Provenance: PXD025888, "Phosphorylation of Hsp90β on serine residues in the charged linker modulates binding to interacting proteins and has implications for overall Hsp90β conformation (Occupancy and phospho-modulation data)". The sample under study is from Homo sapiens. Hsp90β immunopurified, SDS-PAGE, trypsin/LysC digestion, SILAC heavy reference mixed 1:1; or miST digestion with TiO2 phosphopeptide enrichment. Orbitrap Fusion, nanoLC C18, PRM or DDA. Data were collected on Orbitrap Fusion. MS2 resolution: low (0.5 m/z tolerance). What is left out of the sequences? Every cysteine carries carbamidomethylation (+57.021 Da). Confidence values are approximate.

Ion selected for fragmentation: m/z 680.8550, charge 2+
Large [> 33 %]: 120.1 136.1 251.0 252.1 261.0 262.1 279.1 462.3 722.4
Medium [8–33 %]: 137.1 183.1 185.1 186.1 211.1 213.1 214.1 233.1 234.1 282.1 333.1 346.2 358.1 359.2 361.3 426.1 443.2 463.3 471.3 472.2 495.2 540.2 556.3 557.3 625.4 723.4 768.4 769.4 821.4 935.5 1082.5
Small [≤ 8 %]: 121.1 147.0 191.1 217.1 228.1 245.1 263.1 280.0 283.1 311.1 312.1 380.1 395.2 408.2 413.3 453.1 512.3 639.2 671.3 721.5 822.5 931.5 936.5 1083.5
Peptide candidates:
* DYFNVPYPLPK(+8.01) [confident, 99%]
PTMs: a heavy SILAC label on K11
Molecular formula: C61[13C]6H93N11[15N]2O17
Precursor mass error: +0.0 ppm
Share of listed intensity explained: 53%
Observed mass: 1359.695 Da
Order not shown by the fragments: D1-Y2, P8-K11
Fragment assignments: 120.1 (F immonium), 136.1 (Y immonium), 234.1 (y2-H2O), 251.0 (a2), 261.0 (b2-H2O), 279.1 (b2), 408.2 (b3-H2O), 426.1 (b3), 462.3 (y4), 463.3 (y4 13C), 512.3 (a4), 540.2 (b4), 625.4 (y5), 639.2 (b5), 722.4 (y6), 723.4 (y6 13C), 821.4 (y7), 822.5 (y7 13C), 935.5 (y8), 936.5 (y8 13C), 1082.5 (y9), 1083.5 (y9 13C)